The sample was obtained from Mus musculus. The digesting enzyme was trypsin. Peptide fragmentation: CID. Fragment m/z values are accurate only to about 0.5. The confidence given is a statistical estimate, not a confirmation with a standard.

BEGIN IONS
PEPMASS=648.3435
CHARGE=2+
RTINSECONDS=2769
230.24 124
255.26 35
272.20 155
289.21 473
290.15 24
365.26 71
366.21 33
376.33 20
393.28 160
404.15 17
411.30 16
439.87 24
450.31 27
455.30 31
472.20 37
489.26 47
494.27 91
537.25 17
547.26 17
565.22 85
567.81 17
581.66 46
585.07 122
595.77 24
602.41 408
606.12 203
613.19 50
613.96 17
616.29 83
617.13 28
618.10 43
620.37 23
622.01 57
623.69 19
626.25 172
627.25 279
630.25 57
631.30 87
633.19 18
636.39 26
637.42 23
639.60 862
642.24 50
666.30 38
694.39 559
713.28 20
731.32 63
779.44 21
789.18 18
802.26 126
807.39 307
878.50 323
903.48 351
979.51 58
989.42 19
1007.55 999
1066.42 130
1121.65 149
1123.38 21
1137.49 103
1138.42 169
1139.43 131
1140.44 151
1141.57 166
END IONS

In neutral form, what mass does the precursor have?
1294.672 Da [(m/z − 1.00728) × 2].

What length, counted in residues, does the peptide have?
A total of 9 residues.

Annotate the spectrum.
m/z 272.20: y(2)-NH3+
m/z 289.21: y(2)+
m/z 365.26: a(1)+
m/z 393.28: b(1)+
m/z 472.20: y(4)-NH3+
m/z 489.26: y(4)+
m/z 494.27: b(2)+
m/z 565.22: b(3)+
m/z 602.41: y(5)+
m/z 639.60: p-H2O++
m/z 666.30: a(4)+
m/z 694.39: b(4)+
m/z 731.32: y(6)+
m/z 779.44: a(5)+
m/z 807.39: b(5)+
m/z 878.50: b(6)+
m/z 903.48: y(8)+
m/z 979.51: a(7)+
m/z 1007.55: b(7)+
m/z 1121.65: b(8)+

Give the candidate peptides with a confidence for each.
[+229.1629]-YTAEIAENR
Probability: 0.99
Also possible: none

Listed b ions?
b1, b2, b3, b4, b5, b6, b7 and b8.

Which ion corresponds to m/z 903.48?
mz=903.48; ion=y(8)+; description=the last 8 residues (TAEIAENR), charge 1+